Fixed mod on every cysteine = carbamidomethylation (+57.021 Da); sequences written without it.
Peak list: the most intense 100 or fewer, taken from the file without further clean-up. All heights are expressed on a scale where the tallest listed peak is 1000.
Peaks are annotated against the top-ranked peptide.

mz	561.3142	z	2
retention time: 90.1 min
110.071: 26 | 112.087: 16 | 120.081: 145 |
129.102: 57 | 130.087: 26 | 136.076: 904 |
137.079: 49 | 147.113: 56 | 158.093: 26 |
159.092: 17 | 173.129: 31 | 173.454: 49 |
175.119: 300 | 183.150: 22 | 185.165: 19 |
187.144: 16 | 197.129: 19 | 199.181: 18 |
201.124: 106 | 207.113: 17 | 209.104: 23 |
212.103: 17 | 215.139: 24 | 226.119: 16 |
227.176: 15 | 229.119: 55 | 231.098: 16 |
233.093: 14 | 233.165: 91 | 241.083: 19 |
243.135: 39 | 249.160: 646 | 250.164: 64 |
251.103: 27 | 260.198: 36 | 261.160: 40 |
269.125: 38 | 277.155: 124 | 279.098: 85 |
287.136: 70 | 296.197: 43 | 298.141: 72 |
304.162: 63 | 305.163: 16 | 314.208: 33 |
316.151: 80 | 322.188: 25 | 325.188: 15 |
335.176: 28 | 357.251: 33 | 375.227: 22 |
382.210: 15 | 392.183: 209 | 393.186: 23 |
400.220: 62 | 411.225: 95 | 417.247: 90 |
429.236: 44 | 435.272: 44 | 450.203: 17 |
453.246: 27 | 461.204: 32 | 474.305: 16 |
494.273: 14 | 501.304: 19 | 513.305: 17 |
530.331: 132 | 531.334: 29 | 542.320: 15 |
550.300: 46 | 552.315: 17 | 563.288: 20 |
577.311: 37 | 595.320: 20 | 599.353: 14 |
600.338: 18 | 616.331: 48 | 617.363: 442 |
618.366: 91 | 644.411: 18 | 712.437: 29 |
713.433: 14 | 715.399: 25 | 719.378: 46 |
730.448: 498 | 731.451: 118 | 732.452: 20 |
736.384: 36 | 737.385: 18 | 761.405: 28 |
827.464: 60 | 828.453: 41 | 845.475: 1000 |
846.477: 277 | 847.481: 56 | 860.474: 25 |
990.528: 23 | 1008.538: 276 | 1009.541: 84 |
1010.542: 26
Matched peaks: 175.119 y1, 304.162 y2, 417.247 y3, 530.331 y4, 617.363 y5, 730.448 y6, 845.475 y7, 1008.538 y8, 277.155 b2, 392.183 b3, 158.093 y1-NH3, 287.136 y2-NH3, 400.220 y3-NH3, 513.305 y4-NH3, 599.353 y5-H2O, 600.338 y5-NH3, 712.437 y6-H2O, 827.464 y7-H2O, 828.453 y7-NH3, 990.528 y8-H2O, 249.160 a2, 552.315 precursor-H2O(2+), 173.129 int LS-CO, 199.181 int LI-CO, 201.124 int LS, 215.139 int IE-CO, 227.176 int LI, 229.119 int DL, 243.135 int IE, 251.103 int YD-CO, 279.098 int YD, 296.197 int LSL-H2O, 298.141 int DLS-H2O, 314.208 int LSL, 316.151 int DLS, 429.236 int DLSL, 112.087 imm. R-NH3, 136.076 imm. Y, 137.079 imm. Y iso1, 250.164 a2 iso1, 305.163 y2 iso1, 393.186 b3 iso1, 531.334 y4 iso1, 618.366 y5 iso1, 731.451 y6 iso1, 732.452 y6 iso2, 846.477 y7 iso1, 847.481 y7 iso2, 1009.541 y8 iso1, 1010.542 y8 iso2
Leading candidate: LYDLSLIER (0.70); IYDLSLIER (0.30)
The I/L forms fit the peaks equally well.
Precursor neutral mass: 1120.614 Da

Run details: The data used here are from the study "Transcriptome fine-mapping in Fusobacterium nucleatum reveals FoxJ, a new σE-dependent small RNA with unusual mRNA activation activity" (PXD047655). The biological source of the sample is Fusobacterium nucleatum subsp. nucleatum ATCC 23726. Experimental condition: strain: ATCC 23726; material: cells; genome: NZ_CP028109.1. Proteolysis: trypsin. Measured on Orbitrap Fusion (HCD).